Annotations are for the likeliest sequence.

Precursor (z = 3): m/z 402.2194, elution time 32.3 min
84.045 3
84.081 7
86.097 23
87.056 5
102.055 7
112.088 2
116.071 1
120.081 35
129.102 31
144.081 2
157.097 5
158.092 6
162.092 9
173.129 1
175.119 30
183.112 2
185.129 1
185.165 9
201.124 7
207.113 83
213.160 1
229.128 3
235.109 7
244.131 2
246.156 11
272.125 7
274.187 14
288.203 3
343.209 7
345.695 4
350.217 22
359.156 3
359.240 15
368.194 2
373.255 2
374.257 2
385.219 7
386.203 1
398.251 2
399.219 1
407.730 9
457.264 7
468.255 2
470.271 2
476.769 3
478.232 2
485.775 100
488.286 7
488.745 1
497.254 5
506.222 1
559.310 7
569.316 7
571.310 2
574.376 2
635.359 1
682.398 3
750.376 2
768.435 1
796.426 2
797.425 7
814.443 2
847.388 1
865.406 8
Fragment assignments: 86.10 = L/I immonium, 112.09 = R-NH3 immonium, 120.08 = F immonium, 129.10 = internal GV-CO, 157.10 = internal GV, 158.09 = y1-NH3, 173.13 = internal LS-CO, 175.12 = y1, 183.11 = internal LS-H2O, 201.12 = internal LS, 207.11 = a2, 229.13 = y2-NH3, 235.11 = b2, 246.16 = y2, 272.13 = internal GVD, 343.21 = y3, 350.22 = y6 2+, 399.22 = y7-NH3 2+, 407.73 = y7 2+, 457.26 = y8 2+, 476.77 = y9-H2O 2+, 478.23 = a5, 485.78 = y9 2+, 506.22 = b5, 559.31 = y10 2+, 569.32 = y5-NH3, 682.40 = y6-NH3, 797.43 = y7-NH3
Possible sequences:
* SFGVDLSRPAR | 99%
Modified residues: none | Calculated mass: 1203.6360 Da | Precursor error: +0.3 ppm | Backbone bonds with an ion: 8 of 10 | Protein: Aminocarboxymuconate-semialdehyde decarboxylase (FRAAL0296, Q0RTX4) | Observed mass: 1203.636 Da | Stretches of unproven order: L6-R8
Further peaks fit a co-eluting peptide: LVKDDFEIAR (3+), giving 213.16 = b2, 359.24 = y3, 488.29 = y4, 571.31 = b5, 750.38 = y6, 865.41 = y7

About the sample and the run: Sample source (organism): Frankia alni ACN14a. Sample details: strain: ACN14a. Digestion was done with trypsin. Spectrometer: Q Exactive.